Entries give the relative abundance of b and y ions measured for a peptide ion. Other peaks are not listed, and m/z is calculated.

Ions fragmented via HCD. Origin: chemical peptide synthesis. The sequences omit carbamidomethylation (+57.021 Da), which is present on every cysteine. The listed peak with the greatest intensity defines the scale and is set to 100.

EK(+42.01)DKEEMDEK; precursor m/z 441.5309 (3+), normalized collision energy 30
147.113=80 [y1];
261.615=3 [y4^2];
276.155=100 [y2];
300.155=8 [b2];
391.182=56 [y3];
454.705=18 [y7^2];
512.219=54 [y8^2];
522.223=54 [y4];
597.271=16 [y9^2];
651.265=31 [y5];
672.320=7 [b5];
780.308=28 [y6]

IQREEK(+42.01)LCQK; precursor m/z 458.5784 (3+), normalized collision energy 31
147.113=7 [y1];
242.150=3 [b2];
274.647=1 [y4^2];
275.171=6 [y2];
413.725=6 [b6^2];
435.202=20 [y3];
527.294=2 [b4];
548.286=16 [y4];
566.793=37 [y8^2];
630.822=100 [y9^2];
656.336=7 [b5];
718.392=6 [y5];
826.442=15 [b6];
847.434=2 [y6];
939.526=2 [b7];
976.477=2 [y7]

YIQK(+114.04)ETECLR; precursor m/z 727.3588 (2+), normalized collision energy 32
175.119=18 [y1];
277.155=29 [b2];
288.203=6 [y2];
405.213=14 [b3];
448.234=25 [y3];
525.256=8 [y7^2];
577.276=23 [y4];
589.285=19 [y8^2];
645.827=15 [y9^2];
678.324=53 [y5];
807.367=100 [y6];
1049.504=96 [y7];
1177.563=89 [y8]

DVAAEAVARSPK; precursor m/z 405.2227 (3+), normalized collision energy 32
147.113=50 [y1];
215.103=49 [b2];
244.166=29 [y2];
286.140=7 [b3];
329.206=13 [y6^2];
331.198=15 [y3];
364.724=34 [y7^2];
429.246=45 [y8^2];
464.764=49 [y9^2];
487.299=10 [y4];
500.283=67 [y10^2];
558.336=95 [y5];
657.404=81 [y6];
728.441=100 [y7];
857.484=54 [y8];
928.521=10 [y9]

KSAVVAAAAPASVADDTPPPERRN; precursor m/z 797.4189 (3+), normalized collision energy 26
133.061=4 [y1];
216.134=7 [b2];
223.135=4 [y3^2];
287.171=4 [b3];
386.240=20 [b4];
433.236=4 [y7^2];
445.263=3 [y3];
483.759=25 [y8^2];
485.308=22 [b5];
541.273=18 [y9^2];
556.345=13 [b6];
627.382=11 [b7];
698.420=8 [b8];
727.355=2 [y13^2];
769.457=11 [b9];
811.400=33 [y15^2];
846.919=23 [y16^2];
865.464=5 [y7];
882.437=38 [y17^2];
917.956=55 [y18^2];
953.474=100 [y19^2];
966.512=7 [y8];
1003.008=64 [y20^2];
1052.543=14 [y21^2];
1081.538=4 [y9];
1088.061=19 [y22^2];
1131.577=34 [y23^2];
1309.711=2 [b15]

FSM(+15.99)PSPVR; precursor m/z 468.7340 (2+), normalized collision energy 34
175.119=11 [y1];
235.108=5 [b2];
278.166=4 [y5^2];
351.684=3 [y6^2];
371.240=8 [y3];
382.143=2 [b3];
458.272=6 [y4];
555.325=100 [y5];
702.360=6 [y6];
789.392=4 [y7]

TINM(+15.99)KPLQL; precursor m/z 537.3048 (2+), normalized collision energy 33
132.102=33 [y1];
215.139=100 [b2];
260.160=24 [y2];
329.182=12 [b3];
470.297=64 [y4];
476.217=9 [b4];
598.392=40 [y5];
745.428=15 [y6];
814.449=11 [b7];
859.471=85 [y7]

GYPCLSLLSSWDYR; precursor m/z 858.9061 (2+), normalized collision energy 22
338.182=4 [y2];
453.209=2 [y3];
591.260=5 [b5];
639.289=2 [y4];
678.292=2 [b6];
726.321=5 [y5];
748.864=100 [y12^2];
791.376=3 [b7];
813.353=12 [y6];
904.460=6 [b8];
926.437=8 [y7];
991.492=2 [b9];
1039.521=4 [y8];
1126.553=8 [y9];
1239.637=2 [y10];
1496.720=2 [y12]

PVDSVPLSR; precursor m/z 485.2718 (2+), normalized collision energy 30
175.119=3 [y1];
197.128=23 [b2];
262.151=1 [y2];
312.155=18 [b3];
399.187=11 [b4];
472.288=53 [y4];
498.256=2 [b5];
571.356=7 [y5];
658.388=28 [y6];
773.415=100 [y7];
872.484=31 [y8]